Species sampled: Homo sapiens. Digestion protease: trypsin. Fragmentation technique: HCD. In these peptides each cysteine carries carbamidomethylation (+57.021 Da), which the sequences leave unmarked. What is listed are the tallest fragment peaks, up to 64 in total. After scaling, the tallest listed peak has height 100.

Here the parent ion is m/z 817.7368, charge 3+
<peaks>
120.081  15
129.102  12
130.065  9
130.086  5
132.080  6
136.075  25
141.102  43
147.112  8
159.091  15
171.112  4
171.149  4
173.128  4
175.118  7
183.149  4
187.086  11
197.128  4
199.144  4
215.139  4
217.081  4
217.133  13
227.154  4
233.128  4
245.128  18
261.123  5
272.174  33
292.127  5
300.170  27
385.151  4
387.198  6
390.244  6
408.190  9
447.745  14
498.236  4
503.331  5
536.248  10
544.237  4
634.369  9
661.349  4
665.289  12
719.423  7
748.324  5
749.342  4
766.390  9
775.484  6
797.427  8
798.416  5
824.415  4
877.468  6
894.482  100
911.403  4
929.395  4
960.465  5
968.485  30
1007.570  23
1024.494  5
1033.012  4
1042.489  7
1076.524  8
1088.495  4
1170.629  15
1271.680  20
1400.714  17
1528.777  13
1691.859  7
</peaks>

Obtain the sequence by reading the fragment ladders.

The precursor has m/z 817.7368 and charge 3+, which gives a neutral mass of 2450.189 Da.

The y-ion series, read from the C-terminus, with a start of 19.018 (water plus a proton):
y1 147.112: +128.094 = K
y3 390.244: +243.132 = a gap that fits D + K, or R + S (order open)
y4 503.331: +113.087 = L/I
y5 634.369: +131.038 = M
y6 797.427: +163.058 = Y
y7 894.482: +97.055 = P
y8 1007.570: +113.088 = L/I
y9 1170.629: +163.059 = Y
y10 1271.680: +101.051 = T
y11 1400.714: +129.034 = E
y12 1528.777: +128.063 = Q
y13 1691.859: +163.082 = Y
Interval from the last y ion to the full peptide (MH+): 759.34 = residues not identified by this step

b ladder as read from the N-terminus, with a proton (1.007) as the base:
b2 300.170: +299.163 = a gap that fits L/I + W (order open)
b3 387.198: +87.028 = S

Given the precursor mass, the b ion at 387.198 and the y ion at 1691.859 break bonds that are 373.15 apart: residues not identified by this step

These steps get as far as <299.163>S<373.15>YQETYLPYML<243.132>K, leaving the gaps open. L is written for L/I.

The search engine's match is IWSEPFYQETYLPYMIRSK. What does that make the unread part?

IW weighs 299.163, for the gap of 299.163.
EPF weighs 373.164, for the gap of 373.15.
RS weighs 243.133, for the gap of 243.132.
Whole peptide: calculated 2450.198 Da, measured 2450.189.

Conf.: very strong
Fragment assignments: 147.112 = y_1, 390.244 = y_3, 503.331 = y_4, 634.369 = y_5, 797.427 = y_6, 894.482 = y_7, 447.745 = y_7(2+), 1007.570 = y_8, 1170.629 = y_9, 1271.680 = y_10, 1400.714 = y_11, 1528.777 = y_12, 1691.859 = y_13, 968.485 = y_15(2+), 1033.012 = y_16(2+), 1076.524 = y_17(2+), 300.170 = b_2, 387.198 = b_3, 129.102 = y_1-H2O, 130.086 = y_1-NH3, 877.468 = y_7-NH3, 1024.494 = y_16-NH3(2+), 498.236 = b_4-H2O, 272.174 = a_2, 217.081 = int. SE, 217.133 = int. PF-CO, 233.128 = int. PY-CO, 245.128 = int. PF, 261.123 = int. PY, 292.127 = int. YQ, 408.190 = int. PFY, 536.248 = int. PFYQ, 661.349 = int. PYMIR, 665.289 = int. PFYQE, 120.081 = Imm-F, 136.075 = Imm-Y, 159.091 = Imm-W